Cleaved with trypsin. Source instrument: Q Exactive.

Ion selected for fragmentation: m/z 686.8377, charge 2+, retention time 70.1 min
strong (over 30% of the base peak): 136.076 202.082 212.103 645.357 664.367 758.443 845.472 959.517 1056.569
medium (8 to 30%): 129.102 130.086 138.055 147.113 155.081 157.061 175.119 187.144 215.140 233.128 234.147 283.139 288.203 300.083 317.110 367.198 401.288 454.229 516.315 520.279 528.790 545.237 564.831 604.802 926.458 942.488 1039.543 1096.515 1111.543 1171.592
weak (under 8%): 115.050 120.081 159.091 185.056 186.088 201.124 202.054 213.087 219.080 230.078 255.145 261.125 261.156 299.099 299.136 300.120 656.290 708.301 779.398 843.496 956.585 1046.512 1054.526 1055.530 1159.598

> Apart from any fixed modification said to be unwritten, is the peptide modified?
None to report.

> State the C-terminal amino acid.
The residue is arginine (R).

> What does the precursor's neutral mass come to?
1371.661 Da, from (m/z − 1.00728) × 2.

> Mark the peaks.
y1+ +R 175.119
y2+ +L 288.203
y3+ +I 401.288
y4+ +D 516.315
y5+ +E 645.357
y6+ +L 758.443
y7+ +S 845.472
y8+ +N 959.517
y9+ +P 1056.569
y9++ 528.790
y10+ +D 1171.592
b2+ +SN 202.082
b3+ +D 317.110
y8-NH3+ 942.488
y9-NH3+ 1039.543
y9-NH3++ 520.279
b2-NH3+ 185.056
b3-H2O+ 299.099
b3-NH3+ 300.083
internal SL 201.124
internal PN 212.103
internal DP 213.087
internal ND 230.078
internal PNS 299.136
internal PNSLED 656.290

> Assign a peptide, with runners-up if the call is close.
SNDPNSLEDILR
Estimated probability: 99%

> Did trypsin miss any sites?
It has none.

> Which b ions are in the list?
b2 and b3.

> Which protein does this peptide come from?
H(+)-transporting two-sector ATPase (atp8, A0A290WKU1), residues 57 to 68.